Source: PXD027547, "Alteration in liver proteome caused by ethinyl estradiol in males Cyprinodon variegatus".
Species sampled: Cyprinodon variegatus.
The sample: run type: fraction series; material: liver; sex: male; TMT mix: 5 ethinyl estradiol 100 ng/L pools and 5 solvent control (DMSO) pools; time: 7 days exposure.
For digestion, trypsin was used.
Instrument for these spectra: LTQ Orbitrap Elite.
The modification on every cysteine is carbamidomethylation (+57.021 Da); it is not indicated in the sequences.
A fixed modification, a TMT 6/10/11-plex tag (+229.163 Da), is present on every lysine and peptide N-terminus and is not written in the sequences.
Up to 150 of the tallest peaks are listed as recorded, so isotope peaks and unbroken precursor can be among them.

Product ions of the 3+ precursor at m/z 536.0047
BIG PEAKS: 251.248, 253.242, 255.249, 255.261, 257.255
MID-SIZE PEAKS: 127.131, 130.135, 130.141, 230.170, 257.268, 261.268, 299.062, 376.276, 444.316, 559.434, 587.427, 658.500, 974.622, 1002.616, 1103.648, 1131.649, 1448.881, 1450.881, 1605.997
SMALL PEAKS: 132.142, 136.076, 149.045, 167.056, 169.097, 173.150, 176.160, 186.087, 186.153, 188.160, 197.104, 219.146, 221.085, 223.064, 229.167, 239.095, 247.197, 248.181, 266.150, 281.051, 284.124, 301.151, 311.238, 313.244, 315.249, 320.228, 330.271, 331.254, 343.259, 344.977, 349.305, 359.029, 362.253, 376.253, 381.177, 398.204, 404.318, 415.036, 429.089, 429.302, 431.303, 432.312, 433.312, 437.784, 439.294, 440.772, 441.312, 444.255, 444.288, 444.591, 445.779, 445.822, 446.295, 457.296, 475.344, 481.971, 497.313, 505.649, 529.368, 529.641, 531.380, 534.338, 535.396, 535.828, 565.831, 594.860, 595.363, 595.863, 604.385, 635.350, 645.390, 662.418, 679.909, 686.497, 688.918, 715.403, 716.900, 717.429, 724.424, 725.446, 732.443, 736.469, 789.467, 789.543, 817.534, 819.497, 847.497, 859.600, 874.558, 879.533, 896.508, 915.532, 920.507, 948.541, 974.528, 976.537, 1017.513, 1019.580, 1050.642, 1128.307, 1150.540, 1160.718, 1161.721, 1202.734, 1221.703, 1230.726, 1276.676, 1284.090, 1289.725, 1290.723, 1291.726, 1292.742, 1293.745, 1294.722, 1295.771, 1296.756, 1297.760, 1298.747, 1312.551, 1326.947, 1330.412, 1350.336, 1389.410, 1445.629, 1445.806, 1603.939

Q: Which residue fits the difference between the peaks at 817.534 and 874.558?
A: Between the peaks lies a gap of 57.024, matching glycine (G), for which the residue mass is 57.021.

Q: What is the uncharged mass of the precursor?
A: 1604.992 Da, which is the difference m/z − 1.00728 multiplied by 3.

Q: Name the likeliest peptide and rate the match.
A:
1. KVMGQEVK: 99%

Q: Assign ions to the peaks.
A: 127.13 tag reporter, 130.14 tag reporter, 130.14 tag reporter, 230.17 whole tag, 376.28 y1, 437.78 b4^2, 475.34 y2, 559.43 a1, 587.43 b1, 604.39 y3, 658.50 a2, 686.50 b2, 732.44 y4, 789.47 y5, 789.54 a3, 817.53 b3, 874.56 b4, 920.51 y6, 974.62 a5, 1002.62 b5, 1019.58 y7, 1131.65 b6, 1202.73 a7, 1230.73 b7, 1606.00 precursor